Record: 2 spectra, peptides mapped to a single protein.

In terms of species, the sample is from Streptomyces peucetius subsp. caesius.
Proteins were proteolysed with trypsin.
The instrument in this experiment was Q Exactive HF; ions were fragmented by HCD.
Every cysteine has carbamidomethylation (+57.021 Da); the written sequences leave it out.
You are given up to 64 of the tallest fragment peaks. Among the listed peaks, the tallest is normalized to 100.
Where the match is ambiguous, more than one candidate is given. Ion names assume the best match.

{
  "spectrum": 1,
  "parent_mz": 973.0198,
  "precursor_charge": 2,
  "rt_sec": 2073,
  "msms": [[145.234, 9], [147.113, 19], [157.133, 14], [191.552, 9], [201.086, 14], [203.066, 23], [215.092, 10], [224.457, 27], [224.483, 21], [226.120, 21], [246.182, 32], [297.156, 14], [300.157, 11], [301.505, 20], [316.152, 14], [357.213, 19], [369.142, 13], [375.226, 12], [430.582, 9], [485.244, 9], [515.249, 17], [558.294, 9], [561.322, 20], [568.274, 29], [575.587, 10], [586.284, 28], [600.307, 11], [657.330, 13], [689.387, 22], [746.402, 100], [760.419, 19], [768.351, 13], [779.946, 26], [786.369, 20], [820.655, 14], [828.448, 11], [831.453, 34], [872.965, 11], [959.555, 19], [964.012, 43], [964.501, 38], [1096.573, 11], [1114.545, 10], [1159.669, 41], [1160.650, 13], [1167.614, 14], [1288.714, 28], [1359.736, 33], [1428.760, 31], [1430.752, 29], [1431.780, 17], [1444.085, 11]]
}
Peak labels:
| m/z | ion |
|---|---|
| 147.113 | y1 +K |
| 246.182 | y2 +V |
| 375.226 | y3 +E |
| 561.322 | y5 +SV |
| 689.387 | y7 +GA |
| 760.419 | y8 +A |
| 831.453 | y9 +A |
| 959.555 | y10 +K |
| 1159.669 | y12 +SL |
| 1288.714 | y13 +E |
| 1359.736 | y14 +A |
| 779.946 | y16 2+ +KA |
| 872.965 | y18 2+ +AD |
| 201.086 | b2 +EA |
| 515.249 | b5 +ADK |
| 586.284 | b6 +A |
| 657.330 | b7 +A |
| 786.369 | b8 +E |
| 357.213 | y3-H2O |
| 828.448 | y17-H2O 2+ |
| 369.142 | b4-H2O |
| 568.274 | b6-H2O |
| 768.351 | b8-H2O |
| 1096.573 | b11-H2O |
| 1167.614 | b12-H2O |
| 964.012 | p-H2O 2+ |
| 964.501 | p-NH3 2+ |
| 316.152 | int. SVE |
Match: EAADKAAESLKAAGASVEVK
ID confidence: high
Alternative assignments: none close

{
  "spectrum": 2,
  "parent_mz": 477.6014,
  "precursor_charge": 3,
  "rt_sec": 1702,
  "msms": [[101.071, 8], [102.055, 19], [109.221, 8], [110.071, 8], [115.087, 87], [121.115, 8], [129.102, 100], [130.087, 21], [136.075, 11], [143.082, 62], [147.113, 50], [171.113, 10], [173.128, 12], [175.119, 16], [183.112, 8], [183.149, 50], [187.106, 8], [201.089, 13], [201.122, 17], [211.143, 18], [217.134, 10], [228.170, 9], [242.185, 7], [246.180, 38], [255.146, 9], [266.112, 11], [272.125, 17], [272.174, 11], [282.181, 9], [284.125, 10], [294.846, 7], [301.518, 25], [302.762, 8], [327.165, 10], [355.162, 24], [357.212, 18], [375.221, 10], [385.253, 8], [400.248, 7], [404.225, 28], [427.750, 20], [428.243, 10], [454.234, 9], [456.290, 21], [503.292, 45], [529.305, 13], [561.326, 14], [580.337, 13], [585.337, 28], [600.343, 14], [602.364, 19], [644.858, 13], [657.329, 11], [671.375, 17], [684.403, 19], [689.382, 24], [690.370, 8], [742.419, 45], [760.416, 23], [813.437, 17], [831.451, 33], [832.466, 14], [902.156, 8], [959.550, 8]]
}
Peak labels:
| m/z | ion |
|---|---|
| 147.113 | y1 +K |
| 246.180 | y2 +V |
| 375.221 | y3 +E |
| 561.326 | y5 +SV |
| 689.382 | y7 +GA |
| 760.416 | y8 +A |
| 831.451 | y9 +A |
| 959.550 | y10 +K |
| 580.337 | y12 2+ +SL |
| 644.858 | y13 2+ +E |
| 143.082 | b2 +AA |
| 272.125 | b3 +E |
| 600.343 | b6 +SLK |
| 671.375 | b7 +A |
| 742.419 | b8 +A |
| 129.102 | y1-H2O |
| 130.087 | y1-NH3 |
| 228.170 | y2-H2O |
| 357.212 | y3-H2O |
| 456.290 | y4-H2O |
| 813.437 | y9-H2O |
| 454.234 | b5-H2O |
| 115.087 | a2 |
| 173.128 | int. SL-CO |
| 183.112 | int. SL-H2O |
| 187.106 | int. SV |
| 201.089 | int. AE |
| 201.122 | int. SL |
| 242.185 | int. LK |
| 102.055 | immonium E |
Match: AAESLKAAGASVEVK
ID confidence: high
Alternative assignments: none close

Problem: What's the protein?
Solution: Large ribosomal subunit protein bL12 (rplL, A0ABY6I9Y2).

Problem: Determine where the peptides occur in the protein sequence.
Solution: EAADKAAESLKAAGASVEVK (108-127), AAESLKAAGASVEVK (113-127).

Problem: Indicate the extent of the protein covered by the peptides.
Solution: They cover 16% of the protein, 20 of its 127 residues.